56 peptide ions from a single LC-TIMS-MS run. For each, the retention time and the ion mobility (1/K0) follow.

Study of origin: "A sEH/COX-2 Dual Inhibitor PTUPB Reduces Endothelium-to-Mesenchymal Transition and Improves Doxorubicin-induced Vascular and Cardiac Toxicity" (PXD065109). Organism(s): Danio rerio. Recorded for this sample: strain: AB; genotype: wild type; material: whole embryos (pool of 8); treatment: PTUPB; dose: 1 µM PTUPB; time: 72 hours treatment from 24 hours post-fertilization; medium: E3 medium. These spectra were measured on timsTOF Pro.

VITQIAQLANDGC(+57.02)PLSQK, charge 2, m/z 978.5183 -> 1/K0 1.113, RT 58.8 min
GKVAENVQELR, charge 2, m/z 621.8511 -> 1/K0 0.934, RT 23.9 min
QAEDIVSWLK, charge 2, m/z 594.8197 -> 1/K0 0.868, RT 67.3 min
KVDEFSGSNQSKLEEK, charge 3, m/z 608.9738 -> 1/K0 0.843, RT 22.9 min
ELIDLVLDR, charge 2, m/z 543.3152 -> 1/K0 0.848, RT 67.6 min
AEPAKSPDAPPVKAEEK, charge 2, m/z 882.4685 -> 1/K0 1.054, RT 21.1 min
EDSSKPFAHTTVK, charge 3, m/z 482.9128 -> 1/K0 0.739, RT 21.1 min
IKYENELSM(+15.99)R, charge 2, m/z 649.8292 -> 1/K0 0.911, RT 25.2 min
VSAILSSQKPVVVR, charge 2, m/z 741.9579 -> 1/K0 1.016, RT 67.7 min
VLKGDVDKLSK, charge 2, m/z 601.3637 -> 1/K0 0.905, RT 22.3 min
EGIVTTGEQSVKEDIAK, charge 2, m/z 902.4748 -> 1/K0 1.143, RT 60.8 min
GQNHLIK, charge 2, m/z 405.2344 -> 1/K0 0.750, RT 17.1 min
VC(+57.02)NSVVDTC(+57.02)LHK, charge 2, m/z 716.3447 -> 1/K0 0.983, RT 26.0 min
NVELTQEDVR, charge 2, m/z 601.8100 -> 1/K0 0.884, RT 27.2 min
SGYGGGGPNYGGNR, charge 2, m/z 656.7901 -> 1/K0 0.888, RT 21.0 min
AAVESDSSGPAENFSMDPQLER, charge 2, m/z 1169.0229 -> 1/K0 1.201, RT 53.0 min
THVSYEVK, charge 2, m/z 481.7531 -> 1/K0 0.804, RT 20.6 min
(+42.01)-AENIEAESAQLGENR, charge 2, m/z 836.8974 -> 1/K0 1.068, RT 39.0 min
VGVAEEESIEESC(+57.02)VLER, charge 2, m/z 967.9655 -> 1/K0 1.098, RT 54.0 min
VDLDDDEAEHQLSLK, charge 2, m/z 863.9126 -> 1/K0 1.076, RT 61.4 min
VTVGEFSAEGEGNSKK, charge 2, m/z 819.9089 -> 1/K0 1.079, RT 27.3 min
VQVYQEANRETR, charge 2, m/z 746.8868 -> 1/K0 0.985, RT 21.9 min
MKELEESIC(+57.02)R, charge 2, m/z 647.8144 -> 1/K0 0.921, RT 26.7 min
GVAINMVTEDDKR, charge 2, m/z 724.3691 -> 1/K0 1.000, RT 62.8 min
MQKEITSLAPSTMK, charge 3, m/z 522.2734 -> 1/K0 0.836, RT 64.7 min
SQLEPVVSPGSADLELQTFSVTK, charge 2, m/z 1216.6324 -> 1/K0 1.259, RT 64.6 min
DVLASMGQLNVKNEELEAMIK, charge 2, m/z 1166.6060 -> 1/K0 1.291, RT 67.8 min
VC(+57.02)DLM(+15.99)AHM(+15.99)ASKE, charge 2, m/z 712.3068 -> 1/K0 0.953, RT 19.7 min
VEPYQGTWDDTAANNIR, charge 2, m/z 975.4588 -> 1/K0 1.092, RT 51.8 min
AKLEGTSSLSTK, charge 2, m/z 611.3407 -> 1/K0 0.899, RT 21.9 min
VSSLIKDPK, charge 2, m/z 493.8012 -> 1/K0 0.813, RT 23.7 min
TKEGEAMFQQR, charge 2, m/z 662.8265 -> 1/K0 0.940, RT 23.6 min
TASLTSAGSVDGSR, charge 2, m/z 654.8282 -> 1/K0 0.913, RT 24.4 min
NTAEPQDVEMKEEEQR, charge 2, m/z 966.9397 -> 1/K0 1.071, RT 23.6 min
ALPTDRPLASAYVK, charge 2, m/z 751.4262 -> 1/K0 0.999, RT 67.7 min
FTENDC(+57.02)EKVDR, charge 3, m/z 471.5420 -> 1/K0 0.762, RT 20.1 min
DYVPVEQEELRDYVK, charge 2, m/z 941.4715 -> 1/K0 1.122, RT 63.4 min
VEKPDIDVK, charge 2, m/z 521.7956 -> 1/K0 0.857, RT 24.9 min
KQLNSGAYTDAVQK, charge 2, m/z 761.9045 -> 1/K0 0.996, RT 23.4 min
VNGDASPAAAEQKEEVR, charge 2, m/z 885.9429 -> 1/K0 1.065, RT 21.7 min
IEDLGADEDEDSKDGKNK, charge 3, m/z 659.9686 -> 1/K0 0.875, RT 21.1 min
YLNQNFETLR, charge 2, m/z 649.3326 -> 1/K0 0.926, RT 56.8 min
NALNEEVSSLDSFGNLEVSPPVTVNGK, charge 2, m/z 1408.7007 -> 1/K0 1.323, RT 66.0 min
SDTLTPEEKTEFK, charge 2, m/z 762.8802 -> 1/K0 1.010, RT 27.1 min
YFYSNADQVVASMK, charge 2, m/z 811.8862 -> 1/K0 1.090, RT 58.4 min
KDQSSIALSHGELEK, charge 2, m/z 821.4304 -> 1/K0 1.043, RT 25.6 min
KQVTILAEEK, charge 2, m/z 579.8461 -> 1/K0 0.876, RT 25.7 min
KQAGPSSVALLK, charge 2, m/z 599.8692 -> 1/K0 0.876, RT 28.8 min
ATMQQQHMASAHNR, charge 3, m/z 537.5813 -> 1/K0 0.780, RT 17.2 min
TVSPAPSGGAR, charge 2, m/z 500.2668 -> 1/K0 0.755, RT 18.8 min
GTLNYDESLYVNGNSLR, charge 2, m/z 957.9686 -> 1/K0 1.104, RT 56.1 min
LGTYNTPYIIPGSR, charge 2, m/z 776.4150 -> 1/K0 1.012, RT 59.0 min
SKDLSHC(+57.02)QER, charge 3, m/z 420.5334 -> 1/K0 0.719, RT 2.2 min
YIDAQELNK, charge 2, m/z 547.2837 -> 1/K0 0.838, RT 26.6 min
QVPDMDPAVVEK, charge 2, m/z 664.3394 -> 1/K0 0.933, RT 51.1 min
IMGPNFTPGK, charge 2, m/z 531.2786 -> 1/K0 0.829, RT 55.4 min